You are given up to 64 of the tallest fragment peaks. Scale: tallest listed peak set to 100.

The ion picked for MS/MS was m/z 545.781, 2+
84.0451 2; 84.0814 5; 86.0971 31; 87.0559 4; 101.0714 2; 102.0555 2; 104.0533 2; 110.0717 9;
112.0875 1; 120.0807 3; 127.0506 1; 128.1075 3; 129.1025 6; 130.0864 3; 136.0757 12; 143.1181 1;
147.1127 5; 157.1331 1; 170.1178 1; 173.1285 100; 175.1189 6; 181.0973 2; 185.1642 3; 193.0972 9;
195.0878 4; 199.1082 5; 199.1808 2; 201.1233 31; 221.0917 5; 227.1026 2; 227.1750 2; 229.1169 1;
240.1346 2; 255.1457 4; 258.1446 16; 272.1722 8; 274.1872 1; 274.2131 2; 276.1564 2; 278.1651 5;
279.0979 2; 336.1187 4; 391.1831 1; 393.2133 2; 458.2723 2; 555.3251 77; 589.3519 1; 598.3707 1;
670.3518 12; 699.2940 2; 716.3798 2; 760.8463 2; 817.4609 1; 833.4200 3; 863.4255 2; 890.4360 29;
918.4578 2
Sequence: SLGYDPSVPR
Chance of being right: 99%
PTMs: none
Elemental formula: C48H75N13O16
Monoisotopic mass: 1089.5455 Da
Share of listed intensity explained: 79%
Cleavages seen: 7 of 9
From protein: Type I restriction enzyme R protein N-terminal domain-containing protein (MXAN_6798, Q1CXF8)
Position in protein: 37-46
Observed mass: 1089.547 Da
Residues whose order the peaks leave open: S1-L2, S7-V8
Fragment annotation: {"173.1285": "a2", "555.3251": "y5", "86.0971": "immonium L/I", "201.1233": "b2", "890.4360": "y8", "258.1446": "b3", "670.3518": "y6", "136.0757": "immonium Y", "193.0972": "GY-CO internal", "272.1722": "y2", "175.1189": "y1", "221.0917": "GY internal", "278.1651": "y5^2", "336.1187": "GYD internal", "255.1457": "y2-NH3", "833.4200": "y7", "458.2723": "y4", "279.0979": "YD internal", "240.1346": "b3-H2O", "112.0875": "immonium R-NH3"}

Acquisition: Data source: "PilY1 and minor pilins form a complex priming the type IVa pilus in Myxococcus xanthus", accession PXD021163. The sample material stems from Myxococcus xanthus DK 1622. Sample details: strain: DK1622 derivative. For digestion, trypsin was used. The experiment used Q Exactive as its mass spectrometer.